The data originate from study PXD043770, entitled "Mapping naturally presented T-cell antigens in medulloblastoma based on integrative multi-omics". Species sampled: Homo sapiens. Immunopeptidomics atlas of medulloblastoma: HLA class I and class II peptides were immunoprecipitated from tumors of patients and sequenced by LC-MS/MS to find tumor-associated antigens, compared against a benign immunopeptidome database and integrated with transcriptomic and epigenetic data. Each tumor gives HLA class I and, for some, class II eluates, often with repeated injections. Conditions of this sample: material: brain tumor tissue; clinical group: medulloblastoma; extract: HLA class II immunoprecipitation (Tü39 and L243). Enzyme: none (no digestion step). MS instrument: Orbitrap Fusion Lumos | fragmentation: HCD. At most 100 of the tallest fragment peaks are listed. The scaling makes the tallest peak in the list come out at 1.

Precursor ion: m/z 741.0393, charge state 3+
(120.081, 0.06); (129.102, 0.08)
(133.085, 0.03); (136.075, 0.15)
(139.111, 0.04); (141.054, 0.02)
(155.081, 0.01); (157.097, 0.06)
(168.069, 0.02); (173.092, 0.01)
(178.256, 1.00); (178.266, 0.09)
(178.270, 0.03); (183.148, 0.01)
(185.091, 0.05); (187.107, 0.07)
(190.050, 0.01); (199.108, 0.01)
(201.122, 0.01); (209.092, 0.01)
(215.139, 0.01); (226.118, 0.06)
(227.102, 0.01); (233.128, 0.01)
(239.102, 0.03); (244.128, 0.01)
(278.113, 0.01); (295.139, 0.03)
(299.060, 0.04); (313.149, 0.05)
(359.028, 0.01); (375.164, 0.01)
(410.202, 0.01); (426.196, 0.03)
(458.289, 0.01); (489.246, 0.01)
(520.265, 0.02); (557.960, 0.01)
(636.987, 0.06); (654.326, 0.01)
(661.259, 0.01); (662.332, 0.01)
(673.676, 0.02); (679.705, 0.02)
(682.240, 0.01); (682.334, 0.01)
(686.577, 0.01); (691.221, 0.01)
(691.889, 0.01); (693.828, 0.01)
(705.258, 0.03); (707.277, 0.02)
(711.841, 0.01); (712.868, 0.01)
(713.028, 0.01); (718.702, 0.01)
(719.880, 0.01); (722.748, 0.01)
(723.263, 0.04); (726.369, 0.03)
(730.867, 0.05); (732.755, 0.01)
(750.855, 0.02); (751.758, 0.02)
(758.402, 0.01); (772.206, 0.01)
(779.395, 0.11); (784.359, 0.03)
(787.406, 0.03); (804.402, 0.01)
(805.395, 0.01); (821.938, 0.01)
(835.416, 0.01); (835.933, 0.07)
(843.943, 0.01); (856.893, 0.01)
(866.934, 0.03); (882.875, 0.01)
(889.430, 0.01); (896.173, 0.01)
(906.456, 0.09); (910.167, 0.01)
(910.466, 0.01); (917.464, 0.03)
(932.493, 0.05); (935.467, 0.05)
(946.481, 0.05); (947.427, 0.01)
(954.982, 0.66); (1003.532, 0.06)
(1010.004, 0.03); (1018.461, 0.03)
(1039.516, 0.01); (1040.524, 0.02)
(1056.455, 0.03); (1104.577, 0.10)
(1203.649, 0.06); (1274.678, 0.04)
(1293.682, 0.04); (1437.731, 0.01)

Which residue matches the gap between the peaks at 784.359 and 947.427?
The gap amounts to 163.068; the matching residue is tyrosine (Y) at residue mass 163.063.

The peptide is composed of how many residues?
A total of 20 residues.

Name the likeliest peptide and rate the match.
SPQPPYNYAVTASSRIHIYG (confidence 0.99)

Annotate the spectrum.
239.10 = y2, 489.25 = y4, 932.49 = y8, 1003.53 = y9, 1104.58 = y10, 1203.65 = y11, 1274.68 = y12, 1437.73 = y13, 906.46 = y16^2, 954.98 = y17^2, 636.99 = y17^3, 185.09 = b2, 313.15 = b3, 410.20 = b4, 784.36 = b7, 947.43 = b8, 1018.46 = b9, 866.93 = b16^2, 935.47 = b17^2, 1010.00 = y18-H2O^2, 295.14 = b3-H2O, 157.10 = a2, 375.16 = int. PYN, 136.08 = immonium Y